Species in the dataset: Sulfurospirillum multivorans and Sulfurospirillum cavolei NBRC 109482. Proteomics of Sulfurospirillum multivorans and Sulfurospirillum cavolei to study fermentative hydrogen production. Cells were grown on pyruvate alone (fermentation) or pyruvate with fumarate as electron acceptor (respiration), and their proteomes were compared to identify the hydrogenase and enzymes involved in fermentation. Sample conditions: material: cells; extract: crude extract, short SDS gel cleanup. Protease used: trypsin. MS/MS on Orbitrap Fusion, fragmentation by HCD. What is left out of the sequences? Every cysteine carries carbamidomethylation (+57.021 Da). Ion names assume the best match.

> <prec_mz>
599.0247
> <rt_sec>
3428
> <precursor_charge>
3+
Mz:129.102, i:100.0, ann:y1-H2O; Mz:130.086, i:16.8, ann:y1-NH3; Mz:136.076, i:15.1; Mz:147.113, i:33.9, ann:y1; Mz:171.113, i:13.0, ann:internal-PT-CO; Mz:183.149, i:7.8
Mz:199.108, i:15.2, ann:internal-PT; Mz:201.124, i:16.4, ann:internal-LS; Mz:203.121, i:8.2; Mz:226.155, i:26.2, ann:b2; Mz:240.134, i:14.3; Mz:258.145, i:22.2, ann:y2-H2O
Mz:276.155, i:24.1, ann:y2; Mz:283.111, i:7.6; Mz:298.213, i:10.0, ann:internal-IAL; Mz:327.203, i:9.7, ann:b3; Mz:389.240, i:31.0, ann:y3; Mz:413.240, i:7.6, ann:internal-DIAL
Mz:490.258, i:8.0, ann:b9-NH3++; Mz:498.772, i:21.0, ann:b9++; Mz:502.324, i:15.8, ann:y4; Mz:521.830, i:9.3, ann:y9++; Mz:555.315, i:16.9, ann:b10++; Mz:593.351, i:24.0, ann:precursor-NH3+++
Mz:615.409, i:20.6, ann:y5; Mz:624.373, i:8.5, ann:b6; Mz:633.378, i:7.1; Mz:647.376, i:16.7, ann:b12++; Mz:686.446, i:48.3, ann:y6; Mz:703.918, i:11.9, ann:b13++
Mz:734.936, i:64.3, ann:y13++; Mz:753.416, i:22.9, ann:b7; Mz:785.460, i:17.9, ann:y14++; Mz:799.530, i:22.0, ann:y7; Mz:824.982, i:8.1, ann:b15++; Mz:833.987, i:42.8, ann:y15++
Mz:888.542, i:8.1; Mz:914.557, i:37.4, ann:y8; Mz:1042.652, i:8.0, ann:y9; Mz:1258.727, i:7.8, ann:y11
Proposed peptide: KPTPLSEKDIALILEK (prob. 0.99)
Theoretical neutral mass: 1794.0503 Da
Share of listed intensity explained: 92%